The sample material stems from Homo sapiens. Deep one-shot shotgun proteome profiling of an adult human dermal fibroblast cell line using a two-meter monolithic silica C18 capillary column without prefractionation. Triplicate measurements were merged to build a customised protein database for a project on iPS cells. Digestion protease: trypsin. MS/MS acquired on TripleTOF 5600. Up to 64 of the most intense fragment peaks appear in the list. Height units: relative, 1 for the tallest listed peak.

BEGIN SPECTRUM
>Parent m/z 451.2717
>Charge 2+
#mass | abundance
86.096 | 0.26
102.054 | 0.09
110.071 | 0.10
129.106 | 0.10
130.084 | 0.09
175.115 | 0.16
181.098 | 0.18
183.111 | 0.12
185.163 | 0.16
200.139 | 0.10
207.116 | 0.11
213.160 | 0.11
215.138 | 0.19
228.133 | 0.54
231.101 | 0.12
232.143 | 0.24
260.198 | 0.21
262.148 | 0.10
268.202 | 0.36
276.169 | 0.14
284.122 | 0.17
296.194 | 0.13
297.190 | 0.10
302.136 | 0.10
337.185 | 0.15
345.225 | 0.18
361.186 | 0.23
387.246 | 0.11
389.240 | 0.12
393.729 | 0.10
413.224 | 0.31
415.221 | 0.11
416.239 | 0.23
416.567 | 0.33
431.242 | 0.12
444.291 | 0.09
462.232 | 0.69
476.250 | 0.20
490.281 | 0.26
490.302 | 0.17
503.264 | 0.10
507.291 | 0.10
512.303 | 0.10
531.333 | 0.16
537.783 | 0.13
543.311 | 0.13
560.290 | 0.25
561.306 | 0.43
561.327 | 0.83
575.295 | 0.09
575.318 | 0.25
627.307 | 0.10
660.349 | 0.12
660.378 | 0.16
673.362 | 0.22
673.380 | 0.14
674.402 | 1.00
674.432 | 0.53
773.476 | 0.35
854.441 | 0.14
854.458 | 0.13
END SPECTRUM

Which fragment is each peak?
imm L/I at 86.096, imm E at 102.054, a3 at 200.139, b3 at 228.133, y2 at 260.198, internal ATE-H2O at 284.122, internal ATE at 302.136, y7++ at 387.246, y3 at 389.240, internal IATE at 415.221, y4 at 490.281, y5-H2O at 543.311, y5 at 561.327, y6 at 674.402, y7 at 773.476

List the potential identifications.
1) GAVIATELK - 99%